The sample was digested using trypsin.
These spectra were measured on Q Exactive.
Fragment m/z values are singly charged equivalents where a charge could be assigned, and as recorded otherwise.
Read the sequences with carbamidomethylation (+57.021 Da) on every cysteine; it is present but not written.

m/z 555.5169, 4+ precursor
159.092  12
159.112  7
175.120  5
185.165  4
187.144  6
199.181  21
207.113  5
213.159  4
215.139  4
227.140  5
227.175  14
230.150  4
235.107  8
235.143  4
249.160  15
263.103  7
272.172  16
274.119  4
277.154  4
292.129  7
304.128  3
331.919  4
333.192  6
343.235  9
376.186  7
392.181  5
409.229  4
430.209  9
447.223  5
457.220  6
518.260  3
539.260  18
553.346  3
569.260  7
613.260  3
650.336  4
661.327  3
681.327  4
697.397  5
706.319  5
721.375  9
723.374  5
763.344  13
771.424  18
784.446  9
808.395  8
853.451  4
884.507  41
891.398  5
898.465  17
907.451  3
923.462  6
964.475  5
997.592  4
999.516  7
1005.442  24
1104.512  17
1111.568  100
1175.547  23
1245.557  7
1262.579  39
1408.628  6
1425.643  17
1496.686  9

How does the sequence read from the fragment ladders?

Converting the precursor at m/z 555.5169 (4+) to neutral mass gives 2218.038 Da.

y series read C-terminus first; origin at water plus a proton (19.018):
y1 175.120: +156.102 = R
y2 272.172: +97.052 = P
y3 409.229: +137.057 = H
y4 569.260: +160.031 = C(+57.02)
y5 706.319: +137.059 = H
y6 763.344: +57.025 = G
y7 891.398: +128.054 = Q
y8 1005.442: +114.044 = N
y9 1104.512: +99.070 = V
y10 1175.547: +71.035 = A
y11 1262.579: +87.032 = S
y12 1425.643: +163.064 = Y
y13 1496.686: +71.043 = A
Delta mass, final y ion to intact peptide (MH+): 722.36 = a stretch that the mass alone does not identify

Reading the b ions from the N-terminus, with a proton (1.007) as the start:
b2 277.154: +276.147 = perhaps L/I + Y (order unknown)
b3 392.181: +115.027 = D
b ion 723.374: +331.193 = a stretch that the mass alone does not identify

These steps get as far as [gap 276.147]D[gap 331.193]AYSAVNQGHCHPR, leaving the gaps open.

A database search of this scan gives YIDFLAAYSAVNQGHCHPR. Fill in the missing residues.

- YI: calculated 276.147, observed 276.147
- FLA: calculated 331.190, observed 331.193
Its calculated mass is 2218.038 Da, and the precursor gives 2218.038.

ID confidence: very strong
Identified fragments: 175.120 -> y(1) +R, 272.172 -> y(2) +P, 409.229 -> y(3) +H, 569.260 -> y(4) +C, 706.319 -> y(5) +H, 763.344 -> y(6) +G, 891.398 -> y(7) +Q, 1005.442 -> y(8) +N, 1104.512 -> y(9) +V, 1175.547 -> y(10) +A, 1262.579 -> y(11) +S, 1425.643 -> y(12) +Y, 1496.686 -> y(13) +A, 277.154 -> b(2) +YI, 392.181 -> b(3) +D, 723.374 -> b(6) +FLA, 1245.557 -> y(11)-NH3, 1408.628 -> y(12)-NH3, 249.160 -> a(2), 376.186 -> IDF internal, 447.223 -> DFLA internal